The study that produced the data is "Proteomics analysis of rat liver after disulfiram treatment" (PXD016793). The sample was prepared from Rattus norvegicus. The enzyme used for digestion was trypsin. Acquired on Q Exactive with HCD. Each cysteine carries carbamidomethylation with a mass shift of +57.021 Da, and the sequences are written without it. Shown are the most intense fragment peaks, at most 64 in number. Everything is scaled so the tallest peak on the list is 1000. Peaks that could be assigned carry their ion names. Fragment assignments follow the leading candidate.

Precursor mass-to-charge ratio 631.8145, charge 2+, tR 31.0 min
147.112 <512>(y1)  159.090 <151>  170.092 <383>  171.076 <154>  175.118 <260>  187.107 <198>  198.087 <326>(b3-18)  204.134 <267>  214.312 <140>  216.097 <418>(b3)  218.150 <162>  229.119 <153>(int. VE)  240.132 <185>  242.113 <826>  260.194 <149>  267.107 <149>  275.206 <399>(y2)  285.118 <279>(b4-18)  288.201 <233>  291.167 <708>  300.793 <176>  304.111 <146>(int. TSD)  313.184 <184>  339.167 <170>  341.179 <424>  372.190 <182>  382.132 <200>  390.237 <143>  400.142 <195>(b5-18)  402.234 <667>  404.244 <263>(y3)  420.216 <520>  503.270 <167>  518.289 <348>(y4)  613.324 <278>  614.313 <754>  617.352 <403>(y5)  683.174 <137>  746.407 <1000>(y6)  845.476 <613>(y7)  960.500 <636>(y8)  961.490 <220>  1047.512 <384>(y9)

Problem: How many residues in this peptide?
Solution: The peptide is 12 residues long.

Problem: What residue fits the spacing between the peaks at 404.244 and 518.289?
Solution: Here the gap is 114.045, a match for asparagine (N) with its residue mass of 114.043.

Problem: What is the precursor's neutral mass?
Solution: Evaluating 2 × (m/z − 1.00728) gives 1261.614 Da.

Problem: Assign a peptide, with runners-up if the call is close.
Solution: GGTSDVEVNEKK
P(correct): 0.99

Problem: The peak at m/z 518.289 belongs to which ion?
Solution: The ion at m/z 518.289 is y4, corresponding to the last 4 residues (NEKK), charge 1+.

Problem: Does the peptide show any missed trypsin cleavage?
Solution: 1 altogether: after K11.

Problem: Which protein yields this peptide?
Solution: 60 kDa heat shock protein, mitochondrial (Hspd1, P63039), residues 407 to 418.

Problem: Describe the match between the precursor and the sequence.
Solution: From the calculated m/z, 631.8148, an error of -0.4 ppm follows.